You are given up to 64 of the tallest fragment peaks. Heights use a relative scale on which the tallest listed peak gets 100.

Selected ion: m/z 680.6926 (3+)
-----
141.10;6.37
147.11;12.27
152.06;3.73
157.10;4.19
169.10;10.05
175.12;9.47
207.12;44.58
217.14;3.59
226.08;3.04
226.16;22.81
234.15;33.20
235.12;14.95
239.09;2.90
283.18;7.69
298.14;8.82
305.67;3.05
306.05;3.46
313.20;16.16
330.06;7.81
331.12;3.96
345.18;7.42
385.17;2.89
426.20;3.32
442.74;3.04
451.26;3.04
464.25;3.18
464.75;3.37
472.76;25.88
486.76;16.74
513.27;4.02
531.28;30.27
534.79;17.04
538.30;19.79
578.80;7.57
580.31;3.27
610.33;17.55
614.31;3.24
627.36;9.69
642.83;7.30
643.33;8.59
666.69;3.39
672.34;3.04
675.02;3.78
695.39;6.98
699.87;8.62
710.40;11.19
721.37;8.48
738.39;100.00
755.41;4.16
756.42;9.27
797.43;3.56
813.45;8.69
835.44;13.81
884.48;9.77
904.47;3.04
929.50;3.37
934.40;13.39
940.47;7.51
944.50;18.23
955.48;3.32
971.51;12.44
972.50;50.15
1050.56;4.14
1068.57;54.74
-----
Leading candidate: (carb)-LRPEAQPHPSAGPKPAESK
Estimated confidence: very high
Calculated mass: 2039.0548 Da
Error: +0.6 ppm
Protein: Tight junction protein 1 (TJP1, Q07157)
Assignments:
-----
141.10;6.37 int PA-CO
147.11;12.27 y(1)
152.06;3.73 unknown
157.10;4.19 b(1)
169.10;10.05 int PA
175.12;9.47 unknown
207.12;44.58 int PH-CO
217.14;3.59 unknown
226.08;3.04 unknown
226.16;22.81 int PK
234.15;33.20 y(2)
235.12;14.95 int PH
239.09;2.90 unknown
283.18;7.69 int GPK
298.14;8.82 int PEA
305.67;3.05 b(5)²⁺
306.05;3.46 unknown
313.20;16.16 b(2)
330.06;7.81 unknown
331.12;3.96 unknown
345.18;7.42 y(3)-H2O
385.17;2.89 int PAES
426.20;3.32 int PEAQ
442.74;3.04 y(9)²⁺
451.26;3.04 unknown
464.25;3.18 unknown
464.75;3.37 unknown
472.76;25.88 unknown
486.76;16.74 b(8)²⁺
513.27;4.02 unknown
531.28;30.27 y(5)
534.79;17.04 y(11)²⁺
538.30;19.79 int PSAGPK
578.80;7.57 b(10)²⁺
580.31;3.27 unknown
610.33;17.55 b(5)
614.31;3.24 b(11)²⁺
627.36;9.69 unknown
642.83;7.30 b(12)²⁺
643.33;8.59 y(13)-NH3²⁺
666.69;3.39 unknown
672.34;3.04 unknown
675.02;3.78 precursor-NH3³⁺
695.39;6.98 unknown
699.87;8.62 unknown
710.40;11.19 a(6)
721.37;8.48 b(6)-NH3
738.39;100.00 b(6)
755.41;4.16 b(14)²⁺
756.42;9.27 y(7)
797.43;3.56 unknown
813.45;8.69 y(8)
835.44;13.81 b(7)
884.48;9.77 y(9)
904.47;3.04 unknown
929.50;3.37 unknown
934.40;13.39 unknown
940.47;7.51 unknown
944.50;18.23 a(8)
955.48;3.32 b(8)-NH3
971.51;12.44 y(10)
972.50;50.15 b(8)
1050.56;4.14 y(11)-H2O
1068.57;54.74 y(11)
-----

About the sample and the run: The material is from Homo sapiens. Experimental condition: material: lung tissue; clinical group: adjacent non-tumor lung; method: label-free LC-MS/MS, Q Exactive, basic reversed-phase fractionation; fraction: bRPLC fraction 05. Digestion protease: trypsin. Fragmented by HCD.